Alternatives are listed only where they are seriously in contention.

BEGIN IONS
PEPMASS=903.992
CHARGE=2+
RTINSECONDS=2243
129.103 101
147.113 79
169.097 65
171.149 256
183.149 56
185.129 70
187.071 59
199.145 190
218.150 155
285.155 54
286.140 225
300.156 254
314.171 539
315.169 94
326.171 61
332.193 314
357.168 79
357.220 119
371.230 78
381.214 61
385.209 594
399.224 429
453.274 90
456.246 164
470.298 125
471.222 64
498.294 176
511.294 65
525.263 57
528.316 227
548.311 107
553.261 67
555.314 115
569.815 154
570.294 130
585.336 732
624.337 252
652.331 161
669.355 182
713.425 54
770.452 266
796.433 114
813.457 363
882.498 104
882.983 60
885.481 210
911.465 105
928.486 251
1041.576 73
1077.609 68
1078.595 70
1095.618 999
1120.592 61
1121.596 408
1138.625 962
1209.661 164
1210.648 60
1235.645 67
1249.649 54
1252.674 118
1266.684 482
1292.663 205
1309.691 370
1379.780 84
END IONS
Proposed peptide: VVDALGNPIDGK(+43.01)GPVNAK
Match confidence: fairly high, 90%
Modifications: carbamylation on K12 | Formula: C78H131N23O26 | Theoretical neutral mass: 1805.9636 Da | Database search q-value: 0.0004 | Measured neutral mass: 1805.969 Da
Annotated peaks:
mz,ion
129.10,y(1)-18
147.11,y(1)
171.15,a(2)
185.13,int. AL
187.07,int. DA
199.15,b(2)
218.15,y(2)
285.16,int. LGN
286.14,int. VDA
300.16,int. DAL
314.17,b(3)
315.17,y(3)-17
326.17,int. PID
332.19,y(3)
385.21,b(4)
399.22,int. VDAL
470.30,a(5)
498.29,b(5)
511.29,y(5)-17
528.32,y(5)
555.31,b(6)
569.82,y(11)^2+
585.34,y(6)
652.33,b(7)-17
669.36,b(7)
796.43,y(8)-17
813.46,y(8)
911.47,y(9)-17
928.49,y(9)
1041.58,y(10)
1121.60,y(11)-17
1138.63,y(11)
1235.65,y(12)-17
1252.67,y(12)
1292.66,y(13)-17
1309.69,y(13)

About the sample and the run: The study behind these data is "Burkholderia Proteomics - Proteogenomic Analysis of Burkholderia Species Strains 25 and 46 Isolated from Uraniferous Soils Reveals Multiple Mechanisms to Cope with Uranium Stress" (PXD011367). Material from Burkholderia sp. H5.7(2011) was analysed. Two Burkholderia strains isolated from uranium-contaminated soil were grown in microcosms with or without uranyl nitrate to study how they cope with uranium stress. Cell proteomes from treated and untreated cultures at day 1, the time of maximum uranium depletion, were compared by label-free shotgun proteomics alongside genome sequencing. Sample conditions: strain: SRS-46; genome: SAMN08567954; material: cells; treatment: untreated (no uranium); dose: 0 µM uranium; time: 1 day; medium: 4 M medium with 0.04% yeast extract. Proteins were cut into peptides with trypsin. Measurements were performed with Q Exactive as the instrument.